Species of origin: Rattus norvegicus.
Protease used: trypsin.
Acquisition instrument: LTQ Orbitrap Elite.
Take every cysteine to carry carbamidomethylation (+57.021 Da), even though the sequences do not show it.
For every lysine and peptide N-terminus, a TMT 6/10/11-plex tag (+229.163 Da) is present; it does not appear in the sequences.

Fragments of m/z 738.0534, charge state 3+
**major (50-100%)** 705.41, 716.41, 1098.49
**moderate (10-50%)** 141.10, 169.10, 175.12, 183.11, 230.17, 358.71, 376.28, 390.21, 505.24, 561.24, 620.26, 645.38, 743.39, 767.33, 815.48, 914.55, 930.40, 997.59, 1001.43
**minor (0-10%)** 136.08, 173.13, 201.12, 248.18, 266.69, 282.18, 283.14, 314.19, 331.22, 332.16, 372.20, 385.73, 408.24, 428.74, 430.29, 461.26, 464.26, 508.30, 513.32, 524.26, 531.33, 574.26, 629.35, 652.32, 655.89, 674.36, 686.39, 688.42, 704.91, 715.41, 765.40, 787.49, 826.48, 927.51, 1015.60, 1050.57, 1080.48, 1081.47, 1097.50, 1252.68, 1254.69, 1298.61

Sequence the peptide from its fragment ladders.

In neutral form, the 3+ precursor at m/z 738.0534 has a mass of 2211.138 Da.

With water plus a proton (19.018) as the starting point, the y ladder from the C-terminus reads:
y1 175.12: +156.10 = R
y3 390.21: +215.09 = a gap that may be N + T, or Q + S (this step gives no order)
y4 505.24: +115.03 = D
y5 620.26: +115.02 = a gap consistent with D
y6 767.33: +147.07 = F
y7 930.40: +163.07 = Y
y8 1001.43: +71.03 = A
y9 1098.49: +97.06 = P
y11 1298.61: +200.12 = a gap that may be L/I + S, or T + V (this step gives no order)
Subtracting the last y ion from MH+: 913.54 = a gap, not read here

Take a proton (1.007) as the start and read the b series from the N-terminus:
b1 331.22: +330.21 = T with the terminal +229.16
b2 430.29: +99.07 = V
b3 531.33: +101.04 = T
b4 645.38: +114.05 = N
b5 716.41: +71.03 = A
b6 815.48: +99.07 = V
b7 914.55: +99.07 = V
b8 1015.60: +101.05 = T

Across the two ladders, b 1015.60 to the complement of y 1098.49: 99.06 = V

These steps get as far as TVTNAVVTVPAYF[gap 115.02]D[gap 215.09]R, leaving the gaps open.

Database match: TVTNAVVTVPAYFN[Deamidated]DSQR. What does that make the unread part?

115.02 = N[Deamidated] (calculated 115.027)
215.09 = SQ (calculated 215.091)
Its calculated mass is 2211.137 Da, and the precursor gives 2211.138.

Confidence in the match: confident
Fragment annotation: 136.08 = Imm-Y | 141.10 = int. PA-CO | 169.10 = int. PA | 173.13 = int. VT-CO | 175.12 = y1 | 183.11 = int. VT-H2O | 201.12 = int. VT | 230.17 = tag ion | 331.22 = b1 | 332.16 = int. PAY | 372.20 = y3-H2O | 390.21 = y3 | 430.29 = b2 | 505.24 = y4 | 513.32 = b3-H2O | 531.33 = b3 | 620.26 = y5 | 645.38 = b4 | 688.42 = a5 | 716.41 = b5 | 767.33 = y6 | 787.49 = a6 | 815.48 = b6 | 914.55 = b7 | 930.40 = y7 | 997.59 = b8-H2O | 1001.43 = y8 | 1015.60 = b8 | 1080.48 = y9-H2O | 1081.47 = y9-NH3 | 1098.49 = y9 | 1298.61 = y11